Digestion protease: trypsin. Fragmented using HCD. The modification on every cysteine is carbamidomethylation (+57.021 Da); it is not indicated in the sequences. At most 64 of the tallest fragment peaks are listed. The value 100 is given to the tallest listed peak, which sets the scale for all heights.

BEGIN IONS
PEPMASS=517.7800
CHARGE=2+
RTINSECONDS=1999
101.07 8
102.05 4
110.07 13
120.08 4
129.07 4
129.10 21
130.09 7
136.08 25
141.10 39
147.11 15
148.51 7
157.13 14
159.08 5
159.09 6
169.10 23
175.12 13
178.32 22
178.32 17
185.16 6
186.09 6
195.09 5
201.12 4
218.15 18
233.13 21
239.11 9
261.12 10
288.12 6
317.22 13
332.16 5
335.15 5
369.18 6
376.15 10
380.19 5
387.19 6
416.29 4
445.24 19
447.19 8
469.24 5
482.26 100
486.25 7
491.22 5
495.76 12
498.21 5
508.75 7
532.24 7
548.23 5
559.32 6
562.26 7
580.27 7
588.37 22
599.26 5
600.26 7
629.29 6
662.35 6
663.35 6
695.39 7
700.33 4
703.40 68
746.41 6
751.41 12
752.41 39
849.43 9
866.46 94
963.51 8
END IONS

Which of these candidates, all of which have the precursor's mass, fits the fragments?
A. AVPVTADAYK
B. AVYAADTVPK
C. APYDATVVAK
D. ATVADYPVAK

The answer is C. How many b and y ions match? 3 for A, 3 for B, 12 for C and 5 for D.

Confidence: very strong
Interpreted peaks: y1 = 147.11; y2 = 218.15; y3 = 317.22; y4 = 416.29; y6 = 588.37; y7 = 703.40; y8 = 866.46; y9 = 963.51; y9^2 = 482.26; b2 = 169.10; b3 = 332.16; b4 = 447.19; y1-H2O = 129.10; y1-NH3 = 130.09; y2-NH3 = 201.12; y8-NH3 = 849.43; b7-H2O = 700.33; a2 = 141.10; int PY-CO = 233.13; int PY = 261.12; int DAT = 288.12; int PYD = 376.15; int DATV = 387.19; int PYDAT = 548.23; imm(Y) = 136.08
Another precursor seems to contribute: EIHEALQQTYCR (3+), giving y1 = 175.12; y2 = 335.15; b3 = 380.19; y3 = 498.21; b5 = 580.27; y4 = 599.26